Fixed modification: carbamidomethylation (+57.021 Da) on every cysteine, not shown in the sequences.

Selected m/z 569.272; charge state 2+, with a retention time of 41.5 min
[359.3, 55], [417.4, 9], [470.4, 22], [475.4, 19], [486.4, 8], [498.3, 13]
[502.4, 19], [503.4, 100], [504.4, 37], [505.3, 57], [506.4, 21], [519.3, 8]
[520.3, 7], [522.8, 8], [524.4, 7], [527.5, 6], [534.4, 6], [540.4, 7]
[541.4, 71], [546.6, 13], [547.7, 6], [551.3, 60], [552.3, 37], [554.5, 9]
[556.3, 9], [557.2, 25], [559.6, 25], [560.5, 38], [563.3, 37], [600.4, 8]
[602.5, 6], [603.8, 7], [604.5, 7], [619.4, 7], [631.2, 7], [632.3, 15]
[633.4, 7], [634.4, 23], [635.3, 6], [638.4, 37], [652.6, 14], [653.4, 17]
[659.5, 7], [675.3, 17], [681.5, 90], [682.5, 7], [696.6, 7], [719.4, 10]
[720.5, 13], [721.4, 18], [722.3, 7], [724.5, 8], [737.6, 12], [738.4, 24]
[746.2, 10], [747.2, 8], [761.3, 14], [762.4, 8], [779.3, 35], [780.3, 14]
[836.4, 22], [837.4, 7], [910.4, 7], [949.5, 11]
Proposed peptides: {"GMLDSAGFPSR": "high"}
Modifications: none; Theoretical neutral mass: 1136.5284 Da; Intensity explained: 31%; Bonds covered: 7 of 10; Organism: Chlamydomonas reinhardtii; Neutral mass: 1136.529 Da; Residues whose order the peaks leave open: G1-M2, P9-R11
Annotation: y3 = 359.3, b4 = 417.4, y9 2+ = 475.4, y4 = 506.4, b6-H2O = 557.2, parent-H2O 2+ = 560.5, y5 = 563.3, b7 = 632.3, b7 isotope = 633.4, y6 = 634.4, y6 isotope = 635.3, y7 = 721.4, y7 isotope = 722.3, b8-H2O = 761.3, b8-H2O isotope = 762.4, b8 = 779.3, b8 isotope = 780.3, y8 = 836.4, y8 isotope = 837.4, y9 = 949.5

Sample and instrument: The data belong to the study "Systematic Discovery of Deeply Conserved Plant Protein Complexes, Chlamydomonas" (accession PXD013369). Sample source (organism): Chlamydomonas reinhardtii. Conditions of this sample: run type: fraction series; material: whole cells; fraction: 50. Enzyme: trypsin. The technique used to fragment the peptides was CID. MS2 resolution: low (0.5 m/z tolerance).